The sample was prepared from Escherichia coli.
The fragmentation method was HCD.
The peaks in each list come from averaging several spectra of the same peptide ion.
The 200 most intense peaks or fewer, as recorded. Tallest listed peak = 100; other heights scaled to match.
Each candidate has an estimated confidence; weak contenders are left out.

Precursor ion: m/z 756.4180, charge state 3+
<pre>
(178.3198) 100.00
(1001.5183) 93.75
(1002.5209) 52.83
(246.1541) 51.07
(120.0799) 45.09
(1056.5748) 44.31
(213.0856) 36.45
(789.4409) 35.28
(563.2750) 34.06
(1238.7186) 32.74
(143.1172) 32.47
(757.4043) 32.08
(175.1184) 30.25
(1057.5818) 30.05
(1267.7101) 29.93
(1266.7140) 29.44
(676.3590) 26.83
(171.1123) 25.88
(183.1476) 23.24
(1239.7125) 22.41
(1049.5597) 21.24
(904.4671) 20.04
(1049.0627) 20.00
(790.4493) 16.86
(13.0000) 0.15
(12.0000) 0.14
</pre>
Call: AVFAAERPTLPIPDLLTTDAR (prob. 0.90)
Mods: none; Molecular formula: C102H167N27O31; Calculated mass: 2266.2321 Da; Matched intensity: 82%; Bond coverage: 9 of 20; Protein's organism: Escherichia coli
Peak assignments: 120.0799 = imm(F), 143.1172 = a2, 171.1123 = b2, 175.1184 = y1, 213.0856 = int PD, 246.1541 = y2, 563.2750 = y5, 676.3590 = y6, 789.4409 = y7, 790.4493 = y7 13C, 904.4671 = y8, 1001.5183 = y9, 1002.5209 = y9 13C, 1049.0627 = y19++, 1049.5597 = y19++ 13C, 1056.5748 = b10, 1057.5818 = b10 13C, 1238.7186 = a12, 1239.7125 = a12 13C, 1266.7140 = b12, 1267.7101 = b12 13C